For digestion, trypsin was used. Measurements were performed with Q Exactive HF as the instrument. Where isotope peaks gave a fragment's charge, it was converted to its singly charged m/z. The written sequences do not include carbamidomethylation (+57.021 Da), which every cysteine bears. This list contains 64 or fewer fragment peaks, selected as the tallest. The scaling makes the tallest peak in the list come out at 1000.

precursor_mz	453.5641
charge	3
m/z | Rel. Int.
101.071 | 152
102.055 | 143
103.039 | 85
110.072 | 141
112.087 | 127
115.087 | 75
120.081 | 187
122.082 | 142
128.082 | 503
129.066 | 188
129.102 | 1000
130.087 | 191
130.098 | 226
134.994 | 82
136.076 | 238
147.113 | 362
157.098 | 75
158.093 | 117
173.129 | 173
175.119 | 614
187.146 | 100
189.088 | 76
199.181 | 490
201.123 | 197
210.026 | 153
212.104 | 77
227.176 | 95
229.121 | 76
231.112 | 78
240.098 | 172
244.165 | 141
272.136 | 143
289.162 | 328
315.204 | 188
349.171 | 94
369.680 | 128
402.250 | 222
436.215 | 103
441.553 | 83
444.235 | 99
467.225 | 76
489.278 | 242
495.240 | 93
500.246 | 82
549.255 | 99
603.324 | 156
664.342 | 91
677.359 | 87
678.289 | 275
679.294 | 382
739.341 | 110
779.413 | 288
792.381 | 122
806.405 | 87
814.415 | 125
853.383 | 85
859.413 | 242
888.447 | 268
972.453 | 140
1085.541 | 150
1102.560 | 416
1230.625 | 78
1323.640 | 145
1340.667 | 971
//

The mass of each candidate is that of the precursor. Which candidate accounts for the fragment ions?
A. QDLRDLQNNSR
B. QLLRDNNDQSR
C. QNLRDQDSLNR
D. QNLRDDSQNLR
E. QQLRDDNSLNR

Answer: E
The number of matched b and y ions is 2 for A, 2 for B, 5 for C, 3 for D and 8 for E.

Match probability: 0.99
Ions assigned: 101.071: a1 | 112.087: immonium R-NH3 | 158.093: y1-NH3 | 175.119: y1 | 240.098: b2-NH3 | 272.136: y2-NH3 | 289.162: y2 | 369.680: b6-H2O^2 | 402.250: y3 | 489.278: y4 | 495.240: y8^2 | 500.246: int(LRDD) | 603.324: y5 | 739.341: b6-NH3 | 853.383: b7-NH3 | 972.453: y8-NH3 | 1085.541: y9-NH3 | 1102.560: y9 | 1230.625: y10